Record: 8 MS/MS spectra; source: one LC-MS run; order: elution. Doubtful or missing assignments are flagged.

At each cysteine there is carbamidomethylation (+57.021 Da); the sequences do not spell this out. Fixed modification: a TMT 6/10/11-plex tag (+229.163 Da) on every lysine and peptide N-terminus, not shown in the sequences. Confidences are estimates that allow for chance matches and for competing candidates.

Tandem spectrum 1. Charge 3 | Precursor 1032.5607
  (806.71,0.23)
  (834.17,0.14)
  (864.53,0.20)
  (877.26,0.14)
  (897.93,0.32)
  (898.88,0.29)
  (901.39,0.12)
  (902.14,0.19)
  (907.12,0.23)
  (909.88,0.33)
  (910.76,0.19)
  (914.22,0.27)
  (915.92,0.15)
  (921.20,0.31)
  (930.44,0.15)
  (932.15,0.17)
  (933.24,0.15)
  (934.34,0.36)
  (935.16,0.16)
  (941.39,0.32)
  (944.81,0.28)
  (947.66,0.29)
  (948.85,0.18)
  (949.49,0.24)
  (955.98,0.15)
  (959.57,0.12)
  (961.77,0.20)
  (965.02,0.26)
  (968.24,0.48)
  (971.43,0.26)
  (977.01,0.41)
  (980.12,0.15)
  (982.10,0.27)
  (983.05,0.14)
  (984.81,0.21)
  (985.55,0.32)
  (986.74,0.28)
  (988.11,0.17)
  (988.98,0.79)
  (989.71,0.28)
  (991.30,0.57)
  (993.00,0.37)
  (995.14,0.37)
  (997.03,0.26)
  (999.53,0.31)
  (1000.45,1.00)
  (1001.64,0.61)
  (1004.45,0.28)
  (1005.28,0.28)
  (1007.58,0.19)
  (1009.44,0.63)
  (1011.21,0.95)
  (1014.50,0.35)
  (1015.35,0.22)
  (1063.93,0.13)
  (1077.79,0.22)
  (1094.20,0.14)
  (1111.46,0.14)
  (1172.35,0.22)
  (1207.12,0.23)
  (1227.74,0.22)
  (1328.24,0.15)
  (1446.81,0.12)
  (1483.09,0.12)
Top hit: unknown
Observed mass: 3094.660 Da

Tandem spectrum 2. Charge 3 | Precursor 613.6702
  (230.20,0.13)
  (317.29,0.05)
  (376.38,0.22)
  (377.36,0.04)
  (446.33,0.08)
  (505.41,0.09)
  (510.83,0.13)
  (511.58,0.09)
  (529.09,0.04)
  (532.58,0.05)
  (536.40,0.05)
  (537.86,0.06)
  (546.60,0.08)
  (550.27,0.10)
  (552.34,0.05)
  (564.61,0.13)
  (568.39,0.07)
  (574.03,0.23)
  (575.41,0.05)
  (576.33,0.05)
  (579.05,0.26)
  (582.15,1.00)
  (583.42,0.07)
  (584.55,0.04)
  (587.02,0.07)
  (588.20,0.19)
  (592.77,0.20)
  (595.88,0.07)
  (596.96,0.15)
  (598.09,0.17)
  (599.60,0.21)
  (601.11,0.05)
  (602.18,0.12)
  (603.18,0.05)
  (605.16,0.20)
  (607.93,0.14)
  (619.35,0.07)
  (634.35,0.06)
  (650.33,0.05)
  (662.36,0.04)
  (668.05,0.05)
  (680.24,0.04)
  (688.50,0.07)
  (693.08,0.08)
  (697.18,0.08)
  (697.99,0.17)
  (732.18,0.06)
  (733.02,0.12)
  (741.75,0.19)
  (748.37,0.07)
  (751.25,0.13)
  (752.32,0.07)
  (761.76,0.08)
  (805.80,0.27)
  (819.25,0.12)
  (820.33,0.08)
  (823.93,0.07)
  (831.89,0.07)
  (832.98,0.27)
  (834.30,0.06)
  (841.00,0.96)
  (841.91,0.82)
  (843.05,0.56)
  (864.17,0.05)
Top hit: SEFSALRAENEK (confidence 90%)
Modifications: only the fixed ones | Formula: C74[13C]8H133N19[15N]2O26 | Calculated mass: 1837.9940 Da | Error: -2.8 ppm | From protein: Mitochondrial calcium uniporter regulator 1 (MCUR1, Q96AQ8) | Organism: Homo sapiens | Observed mass: 1837.989 Da | Order not shown by the fragments: F3-S4, L6-R7, E11-K12
Ions assigned: 317.29 b1, 376.38 y1 or b5^2+, 446.33 b2, 505.41 y2, 510.83 b7^2+, 546.60 b8^2+, 607.93 precursor-H2O^3+, 619.35 y3, 680.24 b4, 748.37 y4, 751.25 b5, 752.32 b5 M+1, 819.25 y5, 820.33 y5 M+1

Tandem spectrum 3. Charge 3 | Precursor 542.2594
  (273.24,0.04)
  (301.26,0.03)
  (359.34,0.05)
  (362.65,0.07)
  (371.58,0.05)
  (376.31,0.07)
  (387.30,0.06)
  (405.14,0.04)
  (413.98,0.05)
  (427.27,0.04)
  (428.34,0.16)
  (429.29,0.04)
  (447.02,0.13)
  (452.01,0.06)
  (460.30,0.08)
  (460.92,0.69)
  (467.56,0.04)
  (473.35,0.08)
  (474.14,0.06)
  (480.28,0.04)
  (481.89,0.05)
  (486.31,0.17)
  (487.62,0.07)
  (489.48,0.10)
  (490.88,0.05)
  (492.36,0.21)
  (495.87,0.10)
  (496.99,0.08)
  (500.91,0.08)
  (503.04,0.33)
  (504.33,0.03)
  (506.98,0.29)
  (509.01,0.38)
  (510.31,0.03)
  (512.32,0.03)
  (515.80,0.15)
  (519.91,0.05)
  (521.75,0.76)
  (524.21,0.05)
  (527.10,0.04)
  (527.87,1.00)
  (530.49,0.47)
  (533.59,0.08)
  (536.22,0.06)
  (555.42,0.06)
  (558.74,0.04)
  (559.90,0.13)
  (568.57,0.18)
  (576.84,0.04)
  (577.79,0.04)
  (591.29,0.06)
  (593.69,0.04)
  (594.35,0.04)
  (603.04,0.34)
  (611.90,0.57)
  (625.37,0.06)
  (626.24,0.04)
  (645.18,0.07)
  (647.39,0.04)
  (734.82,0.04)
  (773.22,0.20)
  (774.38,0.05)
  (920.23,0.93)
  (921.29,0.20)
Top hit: not identified
Observed mass: 1623.756 Da

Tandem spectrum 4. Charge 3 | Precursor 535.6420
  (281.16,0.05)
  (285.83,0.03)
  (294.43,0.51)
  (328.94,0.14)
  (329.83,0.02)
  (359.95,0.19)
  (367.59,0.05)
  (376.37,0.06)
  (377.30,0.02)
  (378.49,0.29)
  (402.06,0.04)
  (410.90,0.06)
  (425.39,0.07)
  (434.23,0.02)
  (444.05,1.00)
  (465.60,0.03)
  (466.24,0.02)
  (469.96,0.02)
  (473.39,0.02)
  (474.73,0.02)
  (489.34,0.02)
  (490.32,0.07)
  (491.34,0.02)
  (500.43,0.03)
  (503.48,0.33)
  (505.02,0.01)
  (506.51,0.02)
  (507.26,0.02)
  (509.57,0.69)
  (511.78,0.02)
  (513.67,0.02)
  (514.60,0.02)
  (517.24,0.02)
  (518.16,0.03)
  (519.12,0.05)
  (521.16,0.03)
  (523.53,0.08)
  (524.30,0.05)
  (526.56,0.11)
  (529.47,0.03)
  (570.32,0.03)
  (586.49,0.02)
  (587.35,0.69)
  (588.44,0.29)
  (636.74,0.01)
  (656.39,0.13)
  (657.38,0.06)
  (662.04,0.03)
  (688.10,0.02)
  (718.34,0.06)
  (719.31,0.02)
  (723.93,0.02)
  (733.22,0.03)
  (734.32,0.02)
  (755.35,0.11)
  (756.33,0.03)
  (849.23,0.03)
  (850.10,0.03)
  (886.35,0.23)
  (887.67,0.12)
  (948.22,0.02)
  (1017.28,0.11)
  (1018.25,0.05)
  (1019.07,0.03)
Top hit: GQQLVMMPNK selected as M+1 (confidence 90%)
Modifications: only the fixed ones | Formula: C64[13C]8H124N16[15N]2O18S2 | Calculated mass: 1602.8991 Da | Observed mass: 1603.904 Da (M+1 peak) | Order not shown by the fragments: G1-L4
Ions assigned: 294.43 y3^2+, 328.94 b4^2+, 359.95 y4^2+, 376.37 y1, 377.30 y1 M+1, 378.49 b5^2+, 425.39 y5^2+, 444.05 b6^2+, 490.32 y2, 491.34 y2 M+1, 509.57 b7^2+, 570.32 y3-NH3, 587.35 y3, 588.44 y3 M+1, 656.39 b4, 657.38 b4 M+1, 718.34 y4, 719.31 y4 M+1, 755.35 b5, 756.33 b5 M+1, 886.35 b6, 1017.28 b7, 1018.25 b7 M+1

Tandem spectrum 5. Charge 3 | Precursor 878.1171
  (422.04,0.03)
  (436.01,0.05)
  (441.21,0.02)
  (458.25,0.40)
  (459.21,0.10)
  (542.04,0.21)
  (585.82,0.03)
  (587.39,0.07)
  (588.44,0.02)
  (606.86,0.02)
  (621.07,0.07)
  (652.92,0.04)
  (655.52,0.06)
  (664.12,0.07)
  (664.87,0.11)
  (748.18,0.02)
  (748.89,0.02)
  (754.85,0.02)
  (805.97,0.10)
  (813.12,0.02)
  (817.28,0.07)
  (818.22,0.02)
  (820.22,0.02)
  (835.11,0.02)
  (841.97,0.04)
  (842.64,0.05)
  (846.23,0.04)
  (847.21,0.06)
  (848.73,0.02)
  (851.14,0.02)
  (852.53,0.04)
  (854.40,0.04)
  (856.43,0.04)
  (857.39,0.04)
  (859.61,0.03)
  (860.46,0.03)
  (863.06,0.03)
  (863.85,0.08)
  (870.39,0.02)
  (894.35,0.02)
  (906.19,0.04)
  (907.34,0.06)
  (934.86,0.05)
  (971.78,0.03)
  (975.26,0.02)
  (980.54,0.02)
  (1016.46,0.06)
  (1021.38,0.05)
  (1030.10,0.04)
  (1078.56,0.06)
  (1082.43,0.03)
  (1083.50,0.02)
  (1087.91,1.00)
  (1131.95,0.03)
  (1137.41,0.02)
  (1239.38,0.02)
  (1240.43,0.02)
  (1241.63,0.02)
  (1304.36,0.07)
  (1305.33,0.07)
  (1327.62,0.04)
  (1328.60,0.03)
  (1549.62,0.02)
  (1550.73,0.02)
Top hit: no reliable match
Observed mass: 2631.329 Da

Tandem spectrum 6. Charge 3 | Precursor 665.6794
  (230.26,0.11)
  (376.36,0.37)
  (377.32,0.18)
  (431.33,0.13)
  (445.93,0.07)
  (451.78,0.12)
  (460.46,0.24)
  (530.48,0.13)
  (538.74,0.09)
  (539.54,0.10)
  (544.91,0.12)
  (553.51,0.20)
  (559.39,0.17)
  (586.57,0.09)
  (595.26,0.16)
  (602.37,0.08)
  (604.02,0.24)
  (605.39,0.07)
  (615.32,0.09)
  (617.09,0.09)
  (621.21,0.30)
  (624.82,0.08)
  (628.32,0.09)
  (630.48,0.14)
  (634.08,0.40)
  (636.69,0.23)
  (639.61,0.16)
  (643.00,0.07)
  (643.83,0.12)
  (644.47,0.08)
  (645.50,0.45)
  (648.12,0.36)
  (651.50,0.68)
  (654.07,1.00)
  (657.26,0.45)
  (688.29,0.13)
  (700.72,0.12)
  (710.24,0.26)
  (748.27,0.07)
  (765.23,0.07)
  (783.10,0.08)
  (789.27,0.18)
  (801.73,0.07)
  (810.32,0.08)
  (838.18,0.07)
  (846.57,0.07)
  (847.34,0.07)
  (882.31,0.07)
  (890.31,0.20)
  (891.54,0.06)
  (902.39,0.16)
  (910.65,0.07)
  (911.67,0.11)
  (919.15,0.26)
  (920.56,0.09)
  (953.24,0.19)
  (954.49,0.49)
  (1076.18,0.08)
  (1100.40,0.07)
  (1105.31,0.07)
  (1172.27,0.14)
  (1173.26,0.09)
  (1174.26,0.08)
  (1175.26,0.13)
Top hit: no peptide assigned
Observed mass: 1994.016 Da

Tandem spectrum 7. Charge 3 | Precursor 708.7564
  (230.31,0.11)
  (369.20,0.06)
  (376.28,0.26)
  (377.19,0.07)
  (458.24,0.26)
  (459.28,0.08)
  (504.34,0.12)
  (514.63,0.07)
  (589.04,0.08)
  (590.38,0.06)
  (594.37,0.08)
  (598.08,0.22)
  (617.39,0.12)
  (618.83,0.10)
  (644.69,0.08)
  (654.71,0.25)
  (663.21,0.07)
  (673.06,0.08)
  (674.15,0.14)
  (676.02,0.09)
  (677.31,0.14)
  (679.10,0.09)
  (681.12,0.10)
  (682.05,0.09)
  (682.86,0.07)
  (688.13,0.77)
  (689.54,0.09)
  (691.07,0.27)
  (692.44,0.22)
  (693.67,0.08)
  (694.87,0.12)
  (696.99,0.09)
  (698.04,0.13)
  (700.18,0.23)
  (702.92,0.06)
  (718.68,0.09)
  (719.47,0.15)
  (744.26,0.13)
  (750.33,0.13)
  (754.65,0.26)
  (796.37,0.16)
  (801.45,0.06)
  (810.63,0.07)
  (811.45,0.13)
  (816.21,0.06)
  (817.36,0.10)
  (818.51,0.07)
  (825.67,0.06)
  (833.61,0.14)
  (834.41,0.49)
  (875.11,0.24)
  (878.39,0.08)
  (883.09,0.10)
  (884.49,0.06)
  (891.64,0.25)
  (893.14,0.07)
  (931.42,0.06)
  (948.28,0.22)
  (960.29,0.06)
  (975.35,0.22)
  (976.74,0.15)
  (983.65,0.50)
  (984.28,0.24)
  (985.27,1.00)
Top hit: LDYESKLEALQK (confidence 98%)
Modifications: only the fixed ones | Formula: C88[13C]12H165N18[15N]3O28 | Calculated mass: 2123.2447 Da | Error: +1.3 ppm | From protein: Kinesin-like protein KIF1A (KIF1A, Q12756) | Organism: Homo sapiens | Observed mass: 2123.247 Da | Order not shown by the fragments: Y3-E4, E8-A9
Ions assigned: 376.28 y1, 377.19 y1 M+1, 458.24 b2, 459.28 b2 M+1, 504.34 y2, 598.08 b6^2+, 617.39 y3, 644.69 y7^2+, 654.71 b7^2+, 688.13 y8^2+, 702.92 precursor-H2O^3+, 750.33 b4, 754.65 b9^2+, 811.45 b10^2+, 817.36 y5, 834.41 y10^2+, 875.11 b11^2+, 891.64 y11^2+

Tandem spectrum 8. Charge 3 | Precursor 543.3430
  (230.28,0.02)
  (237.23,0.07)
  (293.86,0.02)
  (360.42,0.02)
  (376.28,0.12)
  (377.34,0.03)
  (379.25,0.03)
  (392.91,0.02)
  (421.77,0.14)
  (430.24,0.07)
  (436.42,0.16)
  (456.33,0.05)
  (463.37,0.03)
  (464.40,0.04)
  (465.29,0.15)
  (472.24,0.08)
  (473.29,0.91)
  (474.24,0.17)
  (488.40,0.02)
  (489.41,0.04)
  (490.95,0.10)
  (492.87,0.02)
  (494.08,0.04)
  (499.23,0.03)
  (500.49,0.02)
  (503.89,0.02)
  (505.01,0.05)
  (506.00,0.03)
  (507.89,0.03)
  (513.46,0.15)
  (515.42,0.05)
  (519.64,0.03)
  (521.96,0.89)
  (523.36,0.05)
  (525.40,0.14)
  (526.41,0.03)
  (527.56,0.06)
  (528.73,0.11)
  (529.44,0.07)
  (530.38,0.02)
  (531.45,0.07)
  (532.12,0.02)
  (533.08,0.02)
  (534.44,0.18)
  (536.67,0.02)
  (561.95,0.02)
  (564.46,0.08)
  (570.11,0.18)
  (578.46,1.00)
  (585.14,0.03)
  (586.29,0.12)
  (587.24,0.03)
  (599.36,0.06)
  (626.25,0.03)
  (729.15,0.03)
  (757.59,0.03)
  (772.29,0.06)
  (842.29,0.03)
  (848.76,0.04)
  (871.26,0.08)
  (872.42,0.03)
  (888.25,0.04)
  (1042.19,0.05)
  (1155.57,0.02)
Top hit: SVINASAAIVPK (confidence 40%); alternatively SVINASAAVIPK (confidence 5%)
Observed mass: 1627.007 Da
Ions assigned (best match): 376.28 y1, 377.34 y1 M+1, 456.33 y2-NH3, 473.29 y2, 474.24 y2 M+1, 528.73 b9^2+, 529.44 b3, 530.38 b3 M+1, 578.46 b10^2+, 1155.57 b10

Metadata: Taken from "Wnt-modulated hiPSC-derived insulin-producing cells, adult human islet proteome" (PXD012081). Taxonomy: Homo sapiens. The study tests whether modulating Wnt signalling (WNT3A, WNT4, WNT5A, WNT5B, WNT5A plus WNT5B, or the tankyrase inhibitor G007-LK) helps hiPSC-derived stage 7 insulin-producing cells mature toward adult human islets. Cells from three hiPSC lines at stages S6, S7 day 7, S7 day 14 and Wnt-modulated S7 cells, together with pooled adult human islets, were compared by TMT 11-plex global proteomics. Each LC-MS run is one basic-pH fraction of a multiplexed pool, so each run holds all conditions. Recorded for this sample: run type: fraction series; material: hiPSC-derived pancreatic endocrine cells and adult pancreatic islets (mixed in TMT pool); extract: basic pH reversed-phase peptide fraction. enzyme=trypsin. The mass spectrometer used was Orbitrap Fusion, with CID as the fragmentation method. MS2 resolution: low (0.5 m/z tolerance).